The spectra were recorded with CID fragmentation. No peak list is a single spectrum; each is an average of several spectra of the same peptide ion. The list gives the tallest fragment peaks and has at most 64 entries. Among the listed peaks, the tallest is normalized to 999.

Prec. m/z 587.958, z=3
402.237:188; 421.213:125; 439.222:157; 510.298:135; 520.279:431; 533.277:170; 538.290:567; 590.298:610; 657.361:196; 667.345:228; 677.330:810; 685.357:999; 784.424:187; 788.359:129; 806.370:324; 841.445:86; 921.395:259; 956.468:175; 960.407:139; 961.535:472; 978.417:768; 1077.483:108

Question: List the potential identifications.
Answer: HTLSVFVGDESGMINR (prob. 99%)

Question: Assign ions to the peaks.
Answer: y3 at 402.237, y4 at 533.277, y5 at 590.298, y6 at 677.330, y7 at 806.370, y8 at 921.395, y9 at 978.417, y10 at 1077.483, b4 at 439.222, b5 at 538.290, b6 at 685.357, b7 at 784.424, b8 at 841.445, b9 at 956.468, y7-H2O at 788.359, y9-H2O at 960.407, b4-H2O at 421.213, b5-H2O at 520.279, b6-H2O at 667.345, a5 at 510.298, a6 at 657.361